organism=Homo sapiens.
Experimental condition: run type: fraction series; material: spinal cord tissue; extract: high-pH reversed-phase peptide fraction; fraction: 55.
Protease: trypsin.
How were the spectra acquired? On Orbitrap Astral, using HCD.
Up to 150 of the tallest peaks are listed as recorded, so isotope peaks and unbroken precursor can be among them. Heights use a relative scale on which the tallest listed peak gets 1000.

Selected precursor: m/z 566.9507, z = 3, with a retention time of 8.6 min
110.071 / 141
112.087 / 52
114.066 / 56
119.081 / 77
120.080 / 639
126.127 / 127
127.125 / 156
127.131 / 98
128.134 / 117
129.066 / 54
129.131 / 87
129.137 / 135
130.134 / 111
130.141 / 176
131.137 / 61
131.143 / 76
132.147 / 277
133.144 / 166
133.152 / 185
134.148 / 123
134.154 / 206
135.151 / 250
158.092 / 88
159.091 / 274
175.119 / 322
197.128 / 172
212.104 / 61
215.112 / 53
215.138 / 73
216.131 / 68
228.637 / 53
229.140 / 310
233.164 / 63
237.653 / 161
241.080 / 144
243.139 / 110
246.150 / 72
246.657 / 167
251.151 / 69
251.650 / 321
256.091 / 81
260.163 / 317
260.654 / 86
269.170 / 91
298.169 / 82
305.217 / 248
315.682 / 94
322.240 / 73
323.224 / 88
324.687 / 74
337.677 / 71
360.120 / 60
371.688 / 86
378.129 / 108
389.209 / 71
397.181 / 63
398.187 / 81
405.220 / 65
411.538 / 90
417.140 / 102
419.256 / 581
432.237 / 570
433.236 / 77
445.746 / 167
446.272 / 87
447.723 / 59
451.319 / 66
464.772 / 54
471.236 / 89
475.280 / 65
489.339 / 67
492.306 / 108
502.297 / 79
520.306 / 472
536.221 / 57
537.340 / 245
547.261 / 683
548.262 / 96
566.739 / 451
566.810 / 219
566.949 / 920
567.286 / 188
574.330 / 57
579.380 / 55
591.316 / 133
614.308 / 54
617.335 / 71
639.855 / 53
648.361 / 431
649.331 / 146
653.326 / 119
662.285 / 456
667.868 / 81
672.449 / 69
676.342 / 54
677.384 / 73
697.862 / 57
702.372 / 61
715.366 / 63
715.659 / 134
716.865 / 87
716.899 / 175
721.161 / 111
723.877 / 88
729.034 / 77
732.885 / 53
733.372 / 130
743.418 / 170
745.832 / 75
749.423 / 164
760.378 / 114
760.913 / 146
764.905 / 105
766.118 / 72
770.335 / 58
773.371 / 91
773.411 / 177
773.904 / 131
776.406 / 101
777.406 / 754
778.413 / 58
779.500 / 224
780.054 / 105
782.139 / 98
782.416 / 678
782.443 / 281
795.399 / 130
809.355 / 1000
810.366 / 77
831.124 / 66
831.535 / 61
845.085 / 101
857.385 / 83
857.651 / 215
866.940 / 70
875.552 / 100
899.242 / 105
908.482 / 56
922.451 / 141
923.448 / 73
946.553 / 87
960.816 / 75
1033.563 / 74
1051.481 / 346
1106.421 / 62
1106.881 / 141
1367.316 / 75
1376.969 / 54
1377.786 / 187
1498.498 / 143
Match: [+304.2071]-NTQEIFDDWAR
Chance of being right: 99%
Modified residues: a TMTpro tag on the N-terminus; Chemical formula: C69[13C]7H112N18[15N]2O24; Error: -1.8 ppm; Intensity explained: 48%; Bond coverage: 9 of 10; Protein match: Cytoplasmic dynein 1 heavy chain 1 (DYNC1H1, Q14204); Precursor neutral mass: 1697.830 Da; Specificity: one end was not made by the enzyme; Stretches of unproven order: W9-A10
Fragment matches: immonium R-NH3 at 112.087; immonium F at 120.080; tag reporter at 126.127; tag reporter at 127.125; tag reporter at 127.131; tag reporter at 128.134; tag reporter at 129.131; tag reporter at 129.137; tag reporter at 130.134; tag reporter at 130.141; tag reporter at 131.137; tag reporter at 131.143; tag reporter at 132.147; tag reporter at 133.144; tag reporter at 133.152; tag reporter at 134.148; tag reporter at 134.154; tag reporter at 135.151; y1-NH3 at 158.092; immonium W at 159.091; y1 at 175.119; internal-FDD at 378.129; internal-DDW at 417.140; b1 at 419.256; y3 at 432.237; y3+i at 433.236; a2 at 492.306; b2-H2O at 502.297; b2 at 520.306; y4 at 547.261; y4+i at 548.262; p^3 at 566.949; p^3+i at 567.286; b3 at 648.361; y5 at 662.285; b4-NH3 at 760.378; b4 at 777.406; b4+i at 778.413; y6 at 809.355; y6+i at 810.366; y7 at 922.451; y7+i at 923.448; y8 at 1051.481